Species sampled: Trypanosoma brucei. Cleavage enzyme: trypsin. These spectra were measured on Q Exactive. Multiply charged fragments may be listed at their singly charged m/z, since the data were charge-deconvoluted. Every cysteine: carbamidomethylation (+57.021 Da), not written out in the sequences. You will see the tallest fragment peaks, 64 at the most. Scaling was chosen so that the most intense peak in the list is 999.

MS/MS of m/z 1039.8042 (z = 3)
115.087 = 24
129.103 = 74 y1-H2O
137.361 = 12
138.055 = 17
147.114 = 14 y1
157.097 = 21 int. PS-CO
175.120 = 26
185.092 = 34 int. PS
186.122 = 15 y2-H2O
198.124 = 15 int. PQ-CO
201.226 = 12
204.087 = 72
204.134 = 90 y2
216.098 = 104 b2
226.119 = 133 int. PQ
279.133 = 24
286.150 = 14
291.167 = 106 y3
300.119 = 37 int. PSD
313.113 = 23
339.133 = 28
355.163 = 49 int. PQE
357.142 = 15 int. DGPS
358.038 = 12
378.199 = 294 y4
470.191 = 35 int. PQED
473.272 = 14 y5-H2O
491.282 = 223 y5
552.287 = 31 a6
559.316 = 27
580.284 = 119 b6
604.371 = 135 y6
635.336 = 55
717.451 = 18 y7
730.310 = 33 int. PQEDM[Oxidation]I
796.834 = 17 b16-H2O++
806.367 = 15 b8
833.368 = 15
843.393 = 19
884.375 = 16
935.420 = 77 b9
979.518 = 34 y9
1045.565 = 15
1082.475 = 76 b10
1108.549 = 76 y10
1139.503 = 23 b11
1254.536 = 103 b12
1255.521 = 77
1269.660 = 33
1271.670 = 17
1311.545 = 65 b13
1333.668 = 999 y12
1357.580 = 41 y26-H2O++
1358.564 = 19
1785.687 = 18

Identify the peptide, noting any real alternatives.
{"TNLGGHPEEFGDGPSDSSPQEDM[Oxidation]IILSSGK": 0.99}

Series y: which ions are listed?
y1, y2, y3, y4, y5, y6, y7, y9, y10 and y12.

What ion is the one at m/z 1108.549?
The ion at m/z 1108.549 is y10, corresponding to the last 10 residues (EDMIILSSGK), charge 1+.

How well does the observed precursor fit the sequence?
Theoretical m/z 1039.8033; mass error +0.9 ppm.

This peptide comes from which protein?
non-specific serine/threonine protein kinase (Tb03.3K10.210, Q57V67), residues 403 to 432.